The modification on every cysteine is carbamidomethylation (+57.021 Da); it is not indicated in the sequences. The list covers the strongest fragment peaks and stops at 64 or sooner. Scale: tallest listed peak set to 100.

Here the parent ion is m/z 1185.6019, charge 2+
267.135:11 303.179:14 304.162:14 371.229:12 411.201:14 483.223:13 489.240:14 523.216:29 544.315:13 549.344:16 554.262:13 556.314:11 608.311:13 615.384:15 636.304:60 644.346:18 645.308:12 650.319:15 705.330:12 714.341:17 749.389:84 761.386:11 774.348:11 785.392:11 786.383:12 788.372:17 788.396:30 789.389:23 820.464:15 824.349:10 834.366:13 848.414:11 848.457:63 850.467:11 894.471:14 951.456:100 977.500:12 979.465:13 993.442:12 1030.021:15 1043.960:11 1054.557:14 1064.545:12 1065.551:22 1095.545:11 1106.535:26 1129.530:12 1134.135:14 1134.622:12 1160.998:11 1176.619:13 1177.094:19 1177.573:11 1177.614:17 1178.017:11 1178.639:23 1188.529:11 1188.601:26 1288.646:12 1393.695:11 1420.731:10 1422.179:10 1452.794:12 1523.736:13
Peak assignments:
  303.179 y2
  544.315 y4
  788.396 y6
  951.456 y7
  1064.545 y8
  1177.614 y9
  1393.695 y11
  1054.557 y17^2
  523.216 b4
  636.304 b5
  749.389 b6
  848.457 b7
  977.500 b8
  1106.535 b9
  1288.646 b11-H2O
  608.311 a5
  820.464 a7
  1177.094 p-NH3^2
Leading candidate: DFPYLLVEESIIYDEQLQR (0.99)
PTMs: none
Monoisotopic mass: 2369.1791 Da
Explained intensity: 47%
Cleavages seen: 13 of 18
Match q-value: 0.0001
Neutral mass: 2369.189 Da

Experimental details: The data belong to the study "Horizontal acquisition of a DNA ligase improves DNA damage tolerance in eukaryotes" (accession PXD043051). The sample under study is from Adineta vaga. Enzyme: trypsin. Instrument: timsTOF Pro.